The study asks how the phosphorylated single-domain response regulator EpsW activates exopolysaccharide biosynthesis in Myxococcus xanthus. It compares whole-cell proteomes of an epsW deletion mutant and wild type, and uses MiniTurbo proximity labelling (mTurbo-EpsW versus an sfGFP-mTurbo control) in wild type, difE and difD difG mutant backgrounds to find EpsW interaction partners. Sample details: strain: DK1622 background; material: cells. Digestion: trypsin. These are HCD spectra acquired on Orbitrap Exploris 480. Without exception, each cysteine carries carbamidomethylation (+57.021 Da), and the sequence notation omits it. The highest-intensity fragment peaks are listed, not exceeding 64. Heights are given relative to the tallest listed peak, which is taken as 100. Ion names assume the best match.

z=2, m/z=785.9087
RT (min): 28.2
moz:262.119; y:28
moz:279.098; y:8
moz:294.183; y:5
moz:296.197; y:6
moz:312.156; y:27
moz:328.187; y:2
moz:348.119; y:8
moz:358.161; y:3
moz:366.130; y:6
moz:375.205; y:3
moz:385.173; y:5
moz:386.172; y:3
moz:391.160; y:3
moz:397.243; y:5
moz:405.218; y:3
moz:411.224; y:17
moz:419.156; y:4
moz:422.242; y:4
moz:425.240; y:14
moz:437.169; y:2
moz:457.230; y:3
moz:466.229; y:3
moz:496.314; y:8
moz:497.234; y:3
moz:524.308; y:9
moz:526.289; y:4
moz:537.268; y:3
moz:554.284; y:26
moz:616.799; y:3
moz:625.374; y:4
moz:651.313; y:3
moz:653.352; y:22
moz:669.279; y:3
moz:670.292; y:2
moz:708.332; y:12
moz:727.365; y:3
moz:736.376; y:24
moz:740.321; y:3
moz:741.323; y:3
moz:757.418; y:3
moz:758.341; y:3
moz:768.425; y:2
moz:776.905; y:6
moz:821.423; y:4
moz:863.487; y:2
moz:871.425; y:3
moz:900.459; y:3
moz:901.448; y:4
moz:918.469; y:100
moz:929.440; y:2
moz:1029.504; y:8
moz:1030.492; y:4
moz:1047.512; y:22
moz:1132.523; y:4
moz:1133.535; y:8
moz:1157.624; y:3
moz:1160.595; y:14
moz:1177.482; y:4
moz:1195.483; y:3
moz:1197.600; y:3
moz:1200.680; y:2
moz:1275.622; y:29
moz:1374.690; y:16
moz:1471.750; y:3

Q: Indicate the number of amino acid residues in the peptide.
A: The peptide is 14 residues long.

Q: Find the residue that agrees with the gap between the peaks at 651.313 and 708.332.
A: Delta = 57.019; match: glycine (G) (residue mass 57.021).

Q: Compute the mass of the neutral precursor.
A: It is 1569.803 Da, since (m/z − 1.00728) × 2 gives that value.

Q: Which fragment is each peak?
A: 294.18 is y(2), 422.24 is y(3), 537.27 is y(4), 651.31 is y(5), 708.33 is y(6), 821.42 is y(7), 918.47 is y(8), 1047.51 is y(9), 1160.60 is y(10), 1275.62 is y(11), 1374.69 is y(12), 1471.75 is y(13), 736.38 is y(13)++, 296.20 is b(3), 411.22 is b(4), 524.31 is b(5), 653.35 is b(6), 863.49 is b(8), 405.22 is y(3)-NH3, 900.46 is y(8)-H2O, 901.45 is y(8)-NH3, 1029.50 is y(9)-H2O, 1030.49 is y(9)-NH3, 727.37 is y(13)-H2O++, 496.31 is a(5), 776.91 is prec-H2O++, 312.16 is int PVD, 328.19 is int VDL, 358.16 is int DLE, 391.16 is int DQF, 425.24 is int PVDL, 457.23 is int VDLE, 497.23 is int PLGND, 554.28 is int PVDLE

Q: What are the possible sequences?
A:
* VPVDLEPLGNDQFK (secure)

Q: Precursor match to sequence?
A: We calculate m/z 785.9092, so the error is -0.7 ppm.